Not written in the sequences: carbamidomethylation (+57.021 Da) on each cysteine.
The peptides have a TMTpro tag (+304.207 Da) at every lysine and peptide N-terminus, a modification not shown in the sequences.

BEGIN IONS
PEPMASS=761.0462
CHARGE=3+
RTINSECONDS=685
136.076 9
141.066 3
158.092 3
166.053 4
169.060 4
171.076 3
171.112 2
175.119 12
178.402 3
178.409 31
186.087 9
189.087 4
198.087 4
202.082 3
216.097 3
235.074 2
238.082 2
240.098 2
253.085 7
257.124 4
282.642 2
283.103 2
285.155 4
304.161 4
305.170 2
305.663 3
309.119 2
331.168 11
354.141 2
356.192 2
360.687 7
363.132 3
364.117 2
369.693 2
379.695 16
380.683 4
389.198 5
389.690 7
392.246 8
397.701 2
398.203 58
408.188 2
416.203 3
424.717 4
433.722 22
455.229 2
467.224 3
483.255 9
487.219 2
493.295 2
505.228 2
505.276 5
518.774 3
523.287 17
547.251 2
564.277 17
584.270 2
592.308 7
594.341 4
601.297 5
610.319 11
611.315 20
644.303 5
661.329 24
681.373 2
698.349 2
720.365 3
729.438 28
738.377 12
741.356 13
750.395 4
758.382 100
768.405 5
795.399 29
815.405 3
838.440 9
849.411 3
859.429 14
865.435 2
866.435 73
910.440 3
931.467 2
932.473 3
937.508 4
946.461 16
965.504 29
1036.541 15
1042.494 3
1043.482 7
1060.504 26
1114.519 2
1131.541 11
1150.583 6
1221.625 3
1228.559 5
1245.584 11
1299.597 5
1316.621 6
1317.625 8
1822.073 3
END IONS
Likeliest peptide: SMSQGAVANANSTPPPYER
Est. probability: 99%
PTMs: only the fixed ones; Chemical formula: C90[13C]7H154N26[15N]2O33S; Cleavages seen: 18 of 18; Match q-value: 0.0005; Protein's organism: Homo sapiens; Neutral mass: 2280.117 Da; Cleavage: one end was not made by the enzyme; Residues the ladder does not order: none
What each peak is: 136.08 = Imm-Y, 158.09 = y1-NH3, 171.08 = ST-H2O internal, 171.11 = AV internal, 175.12 = y1, 186.09 = QG internal, 189.09 = ST internal, 198.09 = SQ-H2O internal, 202.08 = NS internal, 216.10 = SQ internal, 257.12 = QGA internal, 282.64 = y4++, 285.16 = VAN internal, 304.16 = y2, 331.17 = y5++, 356.19 = QGAV internal, 379.70 = y6++, 392.25 = b1, 455.23 = PPPY internal, 467.22 = y3, 487.22 = PPYE internal, 505.28 = b2-H2O, 523.29 = b2, 547.25 = y4-NH3, 564.28 = y4, 584.27 = PPPYE internal, 592.31 = b3-H2O, 610.32 = b3, 644.30 = y5-NH3, 661.33 = y5, 720.37 = b4-H2O, 738.38 = b4, 741.36 = y6-NH3, 758.38 = y6, 795.40 = b5, 838.44 = a6, 849.41 = b6-NH3, 859.43 = y7, 866.44 = b6, 937.51 = a7, 946.46 = y8, 965.50 = b7, 1036.54 = b8, 1042.49 = y9-H2O, 1043.48 = y9-NH3, 1060.50 = y9, 1114.52 = y10-NH3, 1131.54 = y10, 1150.58 = b9, 1221.63 = b10, 1228.56 = y11-NH3, 1245.58 = y11, 1299.60 = y12-NH3, 1316.62 = y12, 1317.63 = y12 isotope

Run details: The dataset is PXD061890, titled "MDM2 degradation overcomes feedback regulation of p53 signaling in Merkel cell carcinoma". This one is from Homo sapiens. The protease here was trypsin. For these measurements the instrument was Orbitrap Fusion Lumos and fragmentation was done by HCD.